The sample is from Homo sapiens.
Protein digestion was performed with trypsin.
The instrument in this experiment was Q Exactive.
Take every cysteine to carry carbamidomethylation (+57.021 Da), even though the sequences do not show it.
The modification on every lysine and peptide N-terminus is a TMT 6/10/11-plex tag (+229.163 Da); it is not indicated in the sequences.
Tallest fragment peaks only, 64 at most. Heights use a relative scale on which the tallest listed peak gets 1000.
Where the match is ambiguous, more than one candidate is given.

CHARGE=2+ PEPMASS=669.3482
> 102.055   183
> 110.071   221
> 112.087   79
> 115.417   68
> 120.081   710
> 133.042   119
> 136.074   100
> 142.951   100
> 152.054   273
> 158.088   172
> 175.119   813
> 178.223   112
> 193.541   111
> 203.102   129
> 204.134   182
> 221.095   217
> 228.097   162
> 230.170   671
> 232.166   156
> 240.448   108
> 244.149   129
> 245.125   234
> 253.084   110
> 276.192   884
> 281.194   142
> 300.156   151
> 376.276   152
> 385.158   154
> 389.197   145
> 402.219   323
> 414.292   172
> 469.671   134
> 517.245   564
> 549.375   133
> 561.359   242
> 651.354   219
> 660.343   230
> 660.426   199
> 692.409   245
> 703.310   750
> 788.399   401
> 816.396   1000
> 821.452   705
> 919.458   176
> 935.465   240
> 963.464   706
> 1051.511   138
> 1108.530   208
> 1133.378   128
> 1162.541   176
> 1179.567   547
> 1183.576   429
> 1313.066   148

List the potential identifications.
GDDEGIFISR (0.99)

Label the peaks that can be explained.
102.06 is immonium E, 112.09 is immonium R-NH3, 120.08 is immonium F, 175.12 is y1+, 230.17 is cleaved tag, 245.13 is y2-NH3+, 300.16 is EGI internal, 402.22 is b2+, 517.25 is b3+, 660.34 is parent-H2O++, 692.41 is y6+, 703.31 is b5+, 788.40 is a6+, 816.40 is b6+, 821.45 is y7+, 919.46 is y8-NH3+, 935.47 is a7+, 963.46 is b7+, 1051.51 is y9+

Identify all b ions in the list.
b2, b3, b5, b6 and b7.